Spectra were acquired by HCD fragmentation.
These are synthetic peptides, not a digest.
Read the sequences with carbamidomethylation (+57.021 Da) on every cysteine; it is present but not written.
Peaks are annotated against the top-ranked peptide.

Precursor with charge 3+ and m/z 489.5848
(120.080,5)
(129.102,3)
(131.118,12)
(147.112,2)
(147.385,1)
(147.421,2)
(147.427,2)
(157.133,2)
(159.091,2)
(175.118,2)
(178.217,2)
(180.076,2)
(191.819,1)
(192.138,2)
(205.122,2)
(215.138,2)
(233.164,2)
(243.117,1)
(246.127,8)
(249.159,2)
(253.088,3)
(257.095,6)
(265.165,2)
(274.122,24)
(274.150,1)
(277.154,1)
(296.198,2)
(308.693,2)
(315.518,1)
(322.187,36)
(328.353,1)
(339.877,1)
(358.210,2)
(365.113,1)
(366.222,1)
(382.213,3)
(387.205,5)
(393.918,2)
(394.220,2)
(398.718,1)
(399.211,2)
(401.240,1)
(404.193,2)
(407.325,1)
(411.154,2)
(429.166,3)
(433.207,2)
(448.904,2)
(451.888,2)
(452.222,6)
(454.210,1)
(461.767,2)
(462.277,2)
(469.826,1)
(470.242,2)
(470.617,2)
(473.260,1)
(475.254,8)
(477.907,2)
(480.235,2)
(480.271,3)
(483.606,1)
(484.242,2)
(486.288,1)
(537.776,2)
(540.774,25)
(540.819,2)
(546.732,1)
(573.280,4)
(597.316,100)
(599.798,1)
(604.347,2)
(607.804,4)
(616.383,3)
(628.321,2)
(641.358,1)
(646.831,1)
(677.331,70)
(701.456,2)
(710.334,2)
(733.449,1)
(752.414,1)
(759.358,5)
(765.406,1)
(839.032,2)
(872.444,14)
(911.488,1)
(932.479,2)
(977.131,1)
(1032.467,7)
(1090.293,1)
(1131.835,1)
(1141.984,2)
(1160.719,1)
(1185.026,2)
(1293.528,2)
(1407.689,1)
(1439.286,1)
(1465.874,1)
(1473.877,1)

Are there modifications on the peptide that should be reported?
Modifications to report: none.

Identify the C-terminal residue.
That is arginine (R).

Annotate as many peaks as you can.
  175.118 y1 +R
  322.187 y2 +F
  382.213 y6(2+)
  475.254 y7(2+) +W
  540.774 y8(2+) +M
  597.316 y9(2+) +L
  677.331 y10(2+) +C
  451.888 y10(3+)
  274.122 b2 +LC
  387.205 b3 +L
  573.280 b9(2+)
  932.479 y7-NH3
  246.127 a2
  433.207 internal IGDF
  120.080 imm. F
  159.091 imm. W

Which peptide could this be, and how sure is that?
LCLMWRIGDFR
How sure: 0.99